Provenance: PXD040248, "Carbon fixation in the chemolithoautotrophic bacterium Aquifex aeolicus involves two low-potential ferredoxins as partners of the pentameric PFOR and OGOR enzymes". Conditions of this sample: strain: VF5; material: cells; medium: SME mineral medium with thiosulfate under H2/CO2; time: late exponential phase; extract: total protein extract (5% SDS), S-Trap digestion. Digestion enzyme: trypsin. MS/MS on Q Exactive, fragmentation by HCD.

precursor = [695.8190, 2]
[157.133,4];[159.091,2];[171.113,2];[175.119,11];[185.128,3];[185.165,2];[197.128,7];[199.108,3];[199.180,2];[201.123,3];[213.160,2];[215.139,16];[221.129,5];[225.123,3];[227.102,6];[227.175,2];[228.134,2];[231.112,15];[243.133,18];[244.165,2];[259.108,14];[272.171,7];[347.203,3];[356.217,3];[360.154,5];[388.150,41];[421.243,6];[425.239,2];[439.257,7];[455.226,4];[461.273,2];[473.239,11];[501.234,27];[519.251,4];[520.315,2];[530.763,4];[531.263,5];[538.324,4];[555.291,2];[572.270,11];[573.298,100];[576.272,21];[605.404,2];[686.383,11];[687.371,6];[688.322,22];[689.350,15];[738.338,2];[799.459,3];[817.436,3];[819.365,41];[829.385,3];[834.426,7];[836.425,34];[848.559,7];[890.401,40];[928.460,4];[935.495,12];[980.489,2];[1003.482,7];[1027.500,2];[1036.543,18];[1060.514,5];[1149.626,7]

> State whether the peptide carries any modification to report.
Yes. Reportable: cyclisation to pyroglutamate on the N-terminus.

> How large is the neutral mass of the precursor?
By the relation M = (m/z − 1.00728) × 2, M is 1389.623 Da.

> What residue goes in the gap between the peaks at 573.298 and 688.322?
The gap comes to 115.024. The residue that fits is aspartate (D), residue mass 115.027.

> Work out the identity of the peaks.
175.119 → y1
347.203 → y3
573.298 → y5
688.322 → y6
819.365 → y7
890.401 → y8
1003.482 → y9
259.108 → b2
388.150 → b3
501.234 → b4
572.270 → b5
555.291 → y5-H2O
231.112 → a2
360.154 → a3
473.239 → a4
157.133 → LA-CO internal
185.128 → LA internal
199.108 → PE-CO internal
227.102 → PE internal

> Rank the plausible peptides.
1. [Gln->pyro-Glu]-QFELAMDPETAR | high, 99%
Likely interfering peptide: ELLTVFLGGATDR (2+, m/z 696.38): b2 243.133, b3 356.217, y5 519.251, y6 576.272, y8 836.425, y9 935.495, y10 1036.543, y11 1149.626